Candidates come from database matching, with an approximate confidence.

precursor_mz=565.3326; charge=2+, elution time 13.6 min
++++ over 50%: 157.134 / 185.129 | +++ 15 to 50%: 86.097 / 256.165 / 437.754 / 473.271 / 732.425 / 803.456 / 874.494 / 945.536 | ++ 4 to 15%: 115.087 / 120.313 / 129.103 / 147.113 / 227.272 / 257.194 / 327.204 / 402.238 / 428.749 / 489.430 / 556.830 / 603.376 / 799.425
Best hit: AIAAAEAEKKK [almost certain, 99%]
Formula: C49H88N14O16
Precursor mass error: +0.3 ppm
Intensity explained: 92%
Bond coverage: 6 of 10
Precursor neutral mass: 1128.651 Da
Ion assignments: 157.134 -> a2; 185.129 -> b2; 945.536 -> y9; 256.165 -> b3; 473.271 -> y9²⁺; 86.097 -> imm L/I; 803.456 -> y7; 874.494 -> y8; 732.425 -> y6; 437.754 -> y8²⁺; 129.103 -> y1-H2O; 147.113 -> y1; 402.238 -> y7²⁺; 428.749 -> y8-H2O²⁺; 327.204 -> b4; 603.376 -> y5

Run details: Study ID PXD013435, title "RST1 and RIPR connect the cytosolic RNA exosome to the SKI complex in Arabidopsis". The sample comes from Arabidopsis thaliana. Conditions of this sample: strain: Col-0; material: flower buds. Enzymatic digestion was performed using trypsin. Acquired on Q Exactive.